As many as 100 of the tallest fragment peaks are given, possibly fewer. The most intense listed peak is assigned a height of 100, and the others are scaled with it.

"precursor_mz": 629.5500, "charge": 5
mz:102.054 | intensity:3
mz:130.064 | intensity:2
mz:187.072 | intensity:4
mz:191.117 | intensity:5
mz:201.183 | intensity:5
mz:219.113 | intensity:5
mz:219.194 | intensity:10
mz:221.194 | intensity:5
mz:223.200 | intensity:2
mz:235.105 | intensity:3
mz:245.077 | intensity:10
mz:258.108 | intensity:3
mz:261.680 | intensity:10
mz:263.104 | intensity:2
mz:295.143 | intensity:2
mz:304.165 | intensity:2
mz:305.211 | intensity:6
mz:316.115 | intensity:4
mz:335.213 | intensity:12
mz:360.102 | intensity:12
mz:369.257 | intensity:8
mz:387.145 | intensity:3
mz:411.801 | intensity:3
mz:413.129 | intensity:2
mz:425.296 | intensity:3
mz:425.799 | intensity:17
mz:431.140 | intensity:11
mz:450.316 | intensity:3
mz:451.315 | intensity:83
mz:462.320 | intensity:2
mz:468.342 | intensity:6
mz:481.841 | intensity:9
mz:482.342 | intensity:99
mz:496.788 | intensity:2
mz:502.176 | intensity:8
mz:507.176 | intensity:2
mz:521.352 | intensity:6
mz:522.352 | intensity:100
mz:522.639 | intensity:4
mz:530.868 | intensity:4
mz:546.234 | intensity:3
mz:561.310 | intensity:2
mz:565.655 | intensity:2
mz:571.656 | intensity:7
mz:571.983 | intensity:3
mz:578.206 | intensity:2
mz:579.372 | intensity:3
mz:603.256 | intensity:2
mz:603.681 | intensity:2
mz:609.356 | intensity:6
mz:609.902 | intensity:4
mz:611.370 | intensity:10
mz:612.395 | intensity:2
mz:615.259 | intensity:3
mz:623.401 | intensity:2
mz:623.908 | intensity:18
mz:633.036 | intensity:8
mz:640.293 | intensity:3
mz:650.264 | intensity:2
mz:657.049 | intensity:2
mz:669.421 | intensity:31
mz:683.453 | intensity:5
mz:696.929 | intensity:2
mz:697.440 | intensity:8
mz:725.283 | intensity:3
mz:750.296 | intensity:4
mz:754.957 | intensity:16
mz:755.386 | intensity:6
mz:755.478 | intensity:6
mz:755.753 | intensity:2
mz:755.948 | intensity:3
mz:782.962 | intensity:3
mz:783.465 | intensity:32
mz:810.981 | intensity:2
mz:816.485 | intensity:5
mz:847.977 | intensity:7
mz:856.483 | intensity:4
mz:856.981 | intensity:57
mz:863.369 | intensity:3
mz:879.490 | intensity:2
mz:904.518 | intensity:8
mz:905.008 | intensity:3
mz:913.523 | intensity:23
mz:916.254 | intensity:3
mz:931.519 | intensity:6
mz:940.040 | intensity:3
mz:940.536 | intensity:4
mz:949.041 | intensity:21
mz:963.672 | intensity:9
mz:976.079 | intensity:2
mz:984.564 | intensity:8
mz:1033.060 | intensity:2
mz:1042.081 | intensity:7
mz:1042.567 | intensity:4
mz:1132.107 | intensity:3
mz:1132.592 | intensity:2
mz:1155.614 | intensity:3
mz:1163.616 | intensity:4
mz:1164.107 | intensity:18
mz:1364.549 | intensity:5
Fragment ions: 451.32 = y1 +K(+304.21) | 522.35 = y2 +A | 261.68 = y2++ | 669.42 = y3 +F | 335.21 = y3++ | 816.49 = y4 +F | 931.52 = y5 +D | 369.26 = b1++ +(+304.21)-K(+304.21) | 425.80 = b2++ +L | 963.67 = b3 +L | 482.34 = b3++ | 530.87 = b4++ +P | 623.91 = b5++ +W | 697.44 = b6++ +F | 754.96 = b7++ +D | 783.47 = b8++ +G | 856.98 = b9++ +M(+15.99) | 913.52 = b10++ +L | 949.04 = b11++ +A | 984.56 = b12++ +A | 1042.08 = b13++ +D | 1164.11 = b15++ +ED | 847.98 = b9-H2O++ | 904.52 = b10-H2O++ | 905.01 = b10-NH3++ | 940.04 = b11-H2O++ | 940.54 = b11-NH3++ | 1033.06 = b13-H2O++ | 187.07 = int AD | 191.12 = int FA-CO | 219.11 = int FA | 245.08 = int DE | 258.11 = int AAD | 295.14 = int FF | 316.12 = int ADE | 360.10 = int DED | 431.14 = int ADED | 546.23 = int PWFD | 603.26 = int PWFDG | 102.05 = imm(E) | 305.21 = cleaved tag
Putative peptide: (+304.21)-K(+304.21)LLPWFDGM(+15.99)LAADEDFFAK(+304.21) with an M+1 precursor, firm, 99%
Modified residues: an iTRAQ 8-plex tag on the N-terminus, an iTRAQ 8-plex tag on K1, oxidation on M9 and an iTRAQ 8-plex tag on K19
Chemical formula: C127[13C]21H224N31[15N]3O38S
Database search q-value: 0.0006
Protein: fructose-bisphosphate aldolase (Fba3, B7G4R3)
Organism: Phaeodactylum tricornutum

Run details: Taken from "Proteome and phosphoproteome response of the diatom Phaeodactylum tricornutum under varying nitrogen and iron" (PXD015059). The sample originates from Phaeodactylum tricornutum. Trypsin digestion, iTRAQ 8-plex labelling, fractionation, IMAC phosphopeptide enrichment for phospho runs, LC-MS/MS on LTQ Orbitrap Velos or Velos Pro. Experimental condition: material: cells. The peptides result from digestion with trypsin. Spectra from LTQ Orbitrap Velos.